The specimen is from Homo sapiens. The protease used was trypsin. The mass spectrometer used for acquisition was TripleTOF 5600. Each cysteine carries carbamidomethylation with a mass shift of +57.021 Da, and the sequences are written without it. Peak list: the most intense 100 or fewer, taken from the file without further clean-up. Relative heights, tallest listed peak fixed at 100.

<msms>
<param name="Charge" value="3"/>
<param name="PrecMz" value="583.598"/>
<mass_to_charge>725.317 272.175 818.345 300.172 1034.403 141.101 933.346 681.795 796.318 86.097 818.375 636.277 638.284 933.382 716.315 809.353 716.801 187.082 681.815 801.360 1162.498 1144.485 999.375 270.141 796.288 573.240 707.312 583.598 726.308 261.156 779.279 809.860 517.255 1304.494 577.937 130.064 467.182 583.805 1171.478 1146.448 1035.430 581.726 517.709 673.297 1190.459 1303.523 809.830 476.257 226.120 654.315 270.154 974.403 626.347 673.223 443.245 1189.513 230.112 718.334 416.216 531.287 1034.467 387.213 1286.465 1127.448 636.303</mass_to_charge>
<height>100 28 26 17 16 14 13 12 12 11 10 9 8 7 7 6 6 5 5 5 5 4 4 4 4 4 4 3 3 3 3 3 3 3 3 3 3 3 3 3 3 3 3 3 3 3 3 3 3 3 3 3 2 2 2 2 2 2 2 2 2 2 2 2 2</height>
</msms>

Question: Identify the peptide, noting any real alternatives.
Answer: LWSSLQTHCCSQNK
ID confidence: 0.99
Competing matches: nothing close

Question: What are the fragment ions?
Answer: 86.097 (immonium L/I), 230.112 (y4-NH3++), 261.156 (y2), 272.175 (a2), 300.172 (b2), 416.216 (int(SSLQ)), 467.182 (y7++), 517.709 (y8++), 583.598 (precursor+++), 636.277 (y5), 638.284 (y10++), 673.297 (y11-NH3++), 681.795 (y11++), 716.315 (y12-H2O++), 716.801 (y12-NH3++), 725.317 (y12++), 779.279 (y6-NH3), 796.318 (y6), 809.353 (y13-H2O++), 809.830 (y13-NH3++), 809.860 (y13-H2O++ 13C), 818.345 (y13++), 933.382 (y7), 1034.403 (y8), 1144.485 (y9-H2O)

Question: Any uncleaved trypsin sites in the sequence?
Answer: No missed cleavages.

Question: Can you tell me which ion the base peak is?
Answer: At m/z 725.317: y12++, corresponding to the last 12 residues (SSLQTHCCSQNK), charge 2+.

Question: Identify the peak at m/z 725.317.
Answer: The ion at m/z 725.317 is y12++, corresponding to the last 12 residues (SSLQTHCCSQNK), charge 2+.

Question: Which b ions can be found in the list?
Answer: b2.